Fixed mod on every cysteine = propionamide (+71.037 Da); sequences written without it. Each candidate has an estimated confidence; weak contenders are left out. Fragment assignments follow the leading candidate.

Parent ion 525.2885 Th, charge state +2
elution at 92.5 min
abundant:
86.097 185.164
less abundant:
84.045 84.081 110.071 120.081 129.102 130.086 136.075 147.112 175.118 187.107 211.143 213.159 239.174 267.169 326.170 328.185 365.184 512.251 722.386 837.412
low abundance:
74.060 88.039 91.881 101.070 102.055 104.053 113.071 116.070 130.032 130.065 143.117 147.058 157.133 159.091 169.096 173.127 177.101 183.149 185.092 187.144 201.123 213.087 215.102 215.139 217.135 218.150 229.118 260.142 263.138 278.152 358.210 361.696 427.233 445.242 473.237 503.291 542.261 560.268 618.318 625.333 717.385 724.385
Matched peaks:
mz,ion
147.112,y1
278.152,y2
365.184,y3
512.251,y4
625.333,y5
722.386,y6
361.696,y6^2
837.412,y7
213.159,b2
328.185,b3
129.102,y1-H2O
130.086,y1-NH3
260.142,y2-H2O
185.164,a2
183.149,PL-CO internal
185.092,DP-CO internal
187.107,VD-CO internal
211.143,PL internal
213.087,DP internal
215.102,VD internal
326.170,DPL internal
358.210,PLF internal
445.242,PLFS internal
473.237,DPLF internal
84.081,immonium K-NH3
86.097,immonium L/I
88.039,immonium D
104.053,immonium M
120.081,immonium F
Assignment: LVDPLFSMK (99%)
Theoretical neutral mass: 1048.5627 Da | Precursor mass error: -0.2 ppm | Bonds covered: 7 of 8 | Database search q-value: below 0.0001 | Species: Homo sapiens

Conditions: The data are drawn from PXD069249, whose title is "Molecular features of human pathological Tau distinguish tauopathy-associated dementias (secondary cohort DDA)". The specimen is from Homo sapiens. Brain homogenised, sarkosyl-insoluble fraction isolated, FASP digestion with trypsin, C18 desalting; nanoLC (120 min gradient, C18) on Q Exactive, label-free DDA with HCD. Recorded for this sample: material: brain tissue, Brodmann area 39; extract: sarkosyl-insoluble fraction; clinical group: corticobasal degeneration. The protease used was trypsin. Instrument = Q Exactive HF; fragmentation = HCD.